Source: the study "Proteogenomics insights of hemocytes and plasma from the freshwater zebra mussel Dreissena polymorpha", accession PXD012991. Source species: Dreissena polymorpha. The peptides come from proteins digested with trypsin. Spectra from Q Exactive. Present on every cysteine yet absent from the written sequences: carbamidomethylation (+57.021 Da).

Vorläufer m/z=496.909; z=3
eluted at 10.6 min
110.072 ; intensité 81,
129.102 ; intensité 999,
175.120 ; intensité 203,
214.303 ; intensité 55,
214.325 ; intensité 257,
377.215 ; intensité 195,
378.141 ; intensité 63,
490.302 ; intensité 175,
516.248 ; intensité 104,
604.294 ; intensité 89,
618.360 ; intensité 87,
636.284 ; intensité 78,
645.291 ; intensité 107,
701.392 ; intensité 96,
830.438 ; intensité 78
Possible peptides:
- AKEEHEM[+15.9949]QITTR (confident)
Modified residues: oxidation on M7
Theoretical neutral mass: 1487.7038 Da
Intensity explained: 45%
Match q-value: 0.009
Protein match: Eukaryotic translation initiation factor 3 subunit A (DPMN_164992, A0A9D4EW33)
Organism: Dreissena polymorpha
Neutral mass: 1487.705 Da
Order taken from the database: A1-K2, H5-M7
Annotated peaks:
110.072 ; intensité 81 (immonium H),
129.102 ; intensité 999 (?),
175.120 ; intensité 203 (y1),
214.303 ; intensité 55 (?),
214.325 ; intensité 257 (?),
377.215 ; intensité 195 (y3),
378.141 ; intensité 63 (?),
490.302 ; intensité 175 (y4),
516.248 ; intensité 104 (y8++),
604.294 ; intensité 89 (?),
618.360 ; intensité 87 (y5),
636.284 ; intensité 78 (y10-H2O++),
645.291 ; intensité 107 (y10++),
701.392 ; intensité 96 (y6-CH4SO),
830.438 ; intensité 78 (y7-CH4SO)